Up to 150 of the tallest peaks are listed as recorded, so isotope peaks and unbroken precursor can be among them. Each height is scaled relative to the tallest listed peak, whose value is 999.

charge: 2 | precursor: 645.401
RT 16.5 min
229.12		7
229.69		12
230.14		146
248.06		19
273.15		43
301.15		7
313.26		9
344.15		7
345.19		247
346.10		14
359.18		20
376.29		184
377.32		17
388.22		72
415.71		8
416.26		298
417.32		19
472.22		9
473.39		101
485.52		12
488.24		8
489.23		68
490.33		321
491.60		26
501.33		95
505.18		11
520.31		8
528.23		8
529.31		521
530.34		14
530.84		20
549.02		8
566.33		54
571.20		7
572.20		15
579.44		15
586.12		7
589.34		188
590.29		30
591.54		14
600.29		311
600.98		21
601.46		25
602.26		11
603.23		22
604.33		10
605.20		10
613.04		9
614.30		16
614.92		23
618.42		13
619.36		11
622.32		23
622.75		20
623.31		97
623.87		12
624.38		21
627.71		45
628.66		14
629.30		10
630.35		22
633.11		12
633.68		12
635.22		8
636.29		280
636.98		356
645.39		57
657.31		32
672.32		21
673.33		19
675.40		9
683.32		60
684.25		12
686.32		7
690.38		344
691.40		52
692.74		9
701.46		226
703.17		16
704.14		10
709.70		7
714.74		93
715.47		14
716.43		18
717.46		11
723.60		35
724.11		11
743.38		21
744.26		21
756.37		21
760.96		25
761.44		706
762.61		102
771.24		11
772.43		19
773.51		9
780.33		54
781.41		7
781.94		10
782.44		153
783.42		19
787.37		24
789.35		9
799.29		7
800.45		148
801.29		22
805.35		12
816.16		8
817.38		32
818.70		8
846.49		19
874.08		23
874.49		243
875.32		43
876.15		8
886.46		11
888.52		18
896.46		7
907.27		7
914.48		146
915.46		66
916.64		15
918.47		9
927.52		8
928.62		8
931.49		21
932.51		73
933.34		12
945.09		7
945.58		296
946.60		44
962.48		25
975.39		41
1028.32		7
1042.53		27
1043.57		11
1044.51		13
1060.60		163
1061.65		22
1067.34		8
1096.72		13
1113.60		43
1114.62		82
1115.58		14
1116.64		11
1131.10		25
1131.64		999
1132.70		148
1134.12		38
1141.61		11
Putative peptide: (tmt)-DAIATVNK(tmt) - confident
Modifications: a TMT 6/10/11-plex tag on the N-terminus and a TMT 6/10/11-plex tag on K8 | Molecular formula: C51[13C]8H102N12[15N]2O17 | Cleavages seen: 7 of 7 | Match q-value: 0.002 | Taxon: Escherichia coli
Identified fragments:
- 345.19: b1
- 376.29: y1
- 377.32: y1 isotope
- 388.22: a2
- 416.26: b2
- 417.32: b2 isotope
- 473.39: y7 2+
- 490.33: y2
- 501.33: a3
- 529.31: b3
- 530.34: b3 isotope
- 589.34: y3
- 590.29: y3 isotope
- 600.29: b4
- 636.29: p-H2O 2+
- 672.32: y4-H2O
- 683.32: b5-H2O
- 684.25: b5-H2O isotope
- 690.38: y4
- 691.40: y4 isotope
- 701.46: b5
- 743.38: y5-H2O
- 761.44: y5
- 762.61: y5 isotope
- 782.44: b6-H2O
- 783.42: b6-H2O isotope
- 800.45: b6
- 801.29: b6 isotope
- 874.49: y6
- 875.32: y6 isotope
- 914.48: b7
- 915.46: b7 isotope
- 945.58: y7
- 946.60: y7 isotope

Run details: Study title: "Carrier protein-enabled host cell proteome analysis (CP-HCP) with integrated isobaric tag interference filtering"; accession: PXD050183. Source organism: Escherichia coli. Recorded for this sample: strain: DH5-alpha; material: cell lysate digest; medium: LB broth. Protein cleavage by trypsin. MS instrument: Orbitrap Fusion | fragmentation: CID. Fragment m/z values are accurate only to about 0.5.